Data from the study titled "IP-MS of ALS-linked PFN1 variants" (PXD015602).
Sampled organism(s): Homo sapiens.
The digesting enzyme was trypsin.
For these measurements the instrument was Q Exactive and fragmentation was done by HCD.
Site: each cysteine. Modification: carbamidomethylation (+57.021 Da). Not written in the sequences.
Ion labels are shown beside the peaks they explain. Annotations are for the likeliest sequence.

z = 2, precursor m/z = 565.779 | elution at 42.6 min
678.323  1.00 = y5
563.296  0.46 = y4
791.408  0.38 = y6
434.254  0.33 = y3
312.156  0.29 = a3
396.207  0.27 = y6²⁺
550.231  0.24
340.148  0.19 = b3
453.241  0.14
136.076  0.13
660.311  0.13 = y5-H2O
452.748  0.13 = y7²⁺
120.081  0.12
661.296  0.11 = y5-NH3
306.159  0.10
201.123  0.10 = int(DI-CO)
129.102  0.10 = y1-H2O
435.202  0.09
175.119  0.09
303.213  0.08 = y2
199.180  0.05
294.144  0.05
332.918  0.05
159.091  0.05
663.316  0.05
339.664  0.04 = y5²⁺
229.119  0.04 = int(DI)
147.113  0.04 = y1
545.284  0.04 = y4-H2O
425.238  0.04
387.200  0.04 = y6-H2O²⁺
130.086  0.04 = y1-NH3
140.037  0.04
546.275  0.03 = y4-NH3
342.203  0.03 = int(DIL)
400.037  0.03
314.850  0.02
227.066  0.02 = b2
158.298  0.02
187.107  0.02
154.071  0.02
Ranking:
- [Gln->pyro-Glu]-QDILDEMRK, 99%
Monoisotopic mass: 1129.5438 Da
Share of listed intensity explained: 75%
Bond coverage: 7 of 8
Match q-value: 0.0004
Precursor neutral mass: 1129.543 Da